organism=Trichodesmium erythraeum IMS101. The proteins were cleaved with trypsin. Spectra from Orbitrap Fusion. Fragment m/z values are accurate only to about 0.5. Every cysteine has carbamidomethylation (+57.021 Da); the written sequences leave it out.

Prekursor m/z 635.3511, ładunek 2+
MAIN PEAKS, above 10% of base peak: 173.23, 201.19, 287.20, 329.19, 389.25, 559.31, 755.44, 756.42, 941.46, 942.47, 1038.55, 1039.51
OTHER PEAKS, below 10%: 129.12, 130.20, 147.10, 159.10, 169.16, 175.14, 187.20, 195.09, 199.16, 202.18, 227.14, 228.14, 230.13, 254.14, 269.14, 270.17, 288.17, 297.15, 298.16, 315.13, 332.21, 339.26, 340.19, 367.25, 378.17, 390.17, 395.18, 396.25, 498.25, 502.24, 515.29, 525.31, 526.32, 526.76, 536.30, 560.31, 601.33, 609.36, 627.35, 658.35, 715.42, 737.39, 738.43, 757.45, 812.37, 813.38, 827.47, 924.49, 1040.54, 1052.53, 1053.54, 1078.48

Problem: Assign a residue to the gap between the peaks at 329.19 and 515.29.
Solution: Subtraction gives 186.10, which matches the residue mass of tryptophan (W) (186.08).

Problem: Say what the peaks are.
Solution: 129.12 -> y1-H2O | 147.10 -> y1 | 159.10 -> W immonium | 173.23 -> a2 | 201.19 -> b2 | 315.13 -> y3-NH3 | 329.19 -> b3 | 332.21 -> y3 | 378.17 -> y8++ | 389.25 -> y4 | 390.17 -> y4 M+1 | 498.25 -> b4-NH3 | 502.24 -> y5 | 515.29 -> b4 | 559.31 -> y6 | 560.31 -> y6 M+1 | 658.35 -> y7 | 737.39 -> y8-H2O | 738.43 -> y8-NH3 | 755.44 -> y8 | 756.42 -> y8 M+1 | 924.49 -> y9-NH3 | 941.46 -> y9 | 942.47 -> y9 M+1 | 1052.53 -> y10-NH3 | 1053.54 -> y10-NH3 M+1

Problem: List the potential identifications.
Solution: TVQWPVGIGGQK
ID confidence: 99%

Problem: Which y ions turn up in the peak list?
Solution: y1, y3, y4, y5, y6, y7, y8 and y9.

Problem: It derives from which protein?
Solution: Phosphate-binding protein (Tery_3534, Q10YQ2), residues 206 to 217.